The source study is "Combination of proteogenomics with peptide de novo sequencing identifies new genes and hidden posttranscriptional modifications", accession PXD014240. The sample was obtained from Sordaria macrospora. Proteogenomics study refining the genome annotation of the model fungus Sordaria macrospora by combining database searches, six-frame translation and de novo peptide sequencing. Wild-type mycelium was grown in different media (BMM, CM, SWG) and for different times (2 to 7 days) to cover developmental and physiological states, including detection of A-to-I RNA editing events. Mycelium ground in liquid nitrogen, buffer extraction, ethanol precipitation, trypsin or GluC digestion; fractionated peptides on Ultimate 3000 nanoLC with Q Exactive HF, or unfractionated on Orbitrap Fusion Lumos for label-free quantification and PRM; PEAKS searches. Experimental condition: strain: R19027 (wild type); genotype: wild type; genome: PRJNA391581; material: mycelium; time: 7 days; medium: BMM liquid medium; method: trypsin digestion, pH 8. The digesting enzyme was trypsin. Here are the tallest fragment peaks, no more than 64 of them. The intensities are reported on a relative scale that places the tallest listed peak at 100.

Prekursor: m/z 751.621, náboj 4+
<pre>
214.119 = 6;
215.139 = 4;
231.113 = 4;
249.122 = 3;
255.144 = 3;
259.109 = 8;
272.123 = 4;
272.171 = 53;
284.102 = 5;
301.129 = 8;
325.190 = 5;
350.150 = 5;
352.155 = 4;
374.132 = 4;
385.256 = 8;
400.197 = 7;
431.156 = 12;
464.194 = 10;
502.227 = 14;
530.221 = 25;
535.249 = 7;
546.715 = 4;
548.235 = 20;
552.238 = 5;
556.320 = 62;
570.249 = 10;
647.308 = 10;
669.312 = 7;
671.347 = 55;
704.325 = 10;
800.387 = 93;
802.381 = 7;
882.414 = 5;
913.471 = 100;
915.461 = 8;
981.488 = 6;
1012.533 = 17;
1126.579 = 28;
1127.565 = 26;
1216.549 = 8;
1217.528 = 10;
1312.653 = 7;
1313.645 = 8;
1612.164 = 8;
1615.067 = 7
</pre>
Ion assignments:
272.171	y2 +PR
385.256	y3 +I
556.320	y5 +GN
671.347	y6 +D
800.387	y7 +E
913.471	y8 +L
1012.533	y9 +V
1126.579	y10 +N
1312.653	y11 +W
548.235	b5
647.308	b6 +V
704.325	b7 +G
1216.549	b13
255.144	y2-NH3
259.109	b2-H2O
374.132	b3-H2O
431.156	b4-H2O
530.221	b5-H2O
249.122	a2
214.119	int. NV
272.123	int. DGV
301.129	int. WN
350.150	int. YW
400.197	int. WNV
464.194	int. YWN
Proposed peptides:
* EFDGVVGPAGSAEVAAAYWNVLEDGNIPR (prob. 90%)
Chemical formula: C134H199N35O44
Backbone bonds with an ion: 13 of 28
Species: Sordaria macrospora
Observed mass: 3002.455 Da